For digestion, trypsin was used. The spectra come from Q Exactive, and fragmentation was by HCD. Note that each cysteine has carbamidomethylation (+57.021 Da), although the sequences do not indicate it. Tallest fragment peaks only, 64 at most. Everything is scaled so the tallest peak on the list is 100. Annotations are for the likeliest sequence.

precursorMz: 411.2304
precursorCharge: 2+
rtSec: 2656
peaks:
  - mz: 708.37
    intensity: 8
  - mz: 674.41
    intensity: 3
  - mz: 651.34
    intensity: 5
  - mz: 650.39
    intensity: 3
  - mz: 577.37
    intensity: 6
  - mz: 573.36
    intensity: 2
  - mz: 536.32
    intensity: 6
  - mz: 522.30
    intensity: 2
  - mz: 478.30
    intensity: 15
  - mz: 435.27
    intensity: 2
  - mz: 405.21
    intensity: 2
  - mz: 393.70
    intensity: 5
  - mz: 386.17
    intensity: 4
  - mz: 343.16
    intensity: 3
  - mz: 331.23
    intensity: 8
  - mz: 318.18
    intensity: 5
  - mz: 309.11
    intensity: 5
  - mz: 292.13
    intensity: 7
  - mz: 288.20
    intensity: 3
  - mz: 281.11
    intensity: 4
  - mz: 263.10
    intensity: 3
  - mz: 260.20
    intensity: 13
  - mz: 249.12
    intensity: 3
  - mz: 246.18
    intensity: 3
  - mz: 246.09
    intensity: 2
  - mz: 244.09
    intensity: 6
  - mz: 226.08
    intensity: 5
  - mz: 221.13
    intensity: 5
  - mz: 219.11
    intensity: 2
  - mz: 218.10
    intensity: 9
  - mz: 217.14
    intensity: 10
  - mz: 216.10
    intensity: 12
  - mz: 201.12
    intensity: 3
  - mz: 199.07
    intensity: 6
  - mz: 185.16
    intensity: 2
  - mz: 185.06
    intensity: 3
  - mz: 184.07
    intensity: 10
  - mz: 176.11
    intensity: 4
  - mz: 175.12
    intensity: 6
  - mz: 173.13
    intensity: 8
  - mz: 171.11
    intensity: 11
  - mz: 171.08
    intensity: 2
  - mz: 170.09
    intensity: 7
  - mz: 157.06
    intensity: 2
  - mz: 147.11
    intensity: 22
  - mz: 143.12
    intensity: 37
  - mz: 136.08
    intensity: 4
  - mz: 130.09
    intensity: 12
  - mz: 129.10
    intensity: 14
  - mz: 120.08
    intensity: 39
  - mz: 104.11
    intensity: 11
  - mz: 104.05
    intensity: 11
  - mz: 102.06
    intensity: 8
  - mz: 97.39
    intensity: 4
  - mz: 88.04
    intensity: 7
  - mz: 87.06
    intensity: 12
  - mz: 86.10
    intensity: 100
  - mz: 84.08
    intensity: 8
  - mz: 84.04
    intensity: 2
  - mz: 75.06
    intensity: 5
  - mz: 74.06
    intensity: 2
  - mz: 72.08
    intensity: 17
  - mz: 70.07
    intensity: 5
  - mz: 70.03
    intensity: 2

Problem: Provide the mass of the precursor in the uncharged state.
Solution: Multiplying (m/z − 1.00728) by 2 gives a neutral mass of 820.446 Da.

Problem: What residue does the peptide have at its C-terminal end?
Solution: It is arginine (R).

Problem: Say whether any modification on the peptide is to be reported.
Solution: No, there is none to report.

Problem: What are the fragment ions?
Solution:
  175.12 y1
  288.20 y2
  435.27 y3
  536.32 y4
  651.34 y5
  708.37 y6
  171.11 b2
  143.12 a2
  74.06 Imm-T
  86.10 Imm-L/I
  88.04 Imm-D
  120.08 Imm-F

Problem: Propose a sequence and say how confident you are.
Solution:
* LGDTFIR (0.99)

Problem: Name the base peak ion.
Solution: What appears at m/z 86.10 is Imm-L/I, namely the immonium ion of leucine or isoleucine.

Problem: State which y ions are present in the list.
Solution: y1, y2, y3, y4, y5 and y6.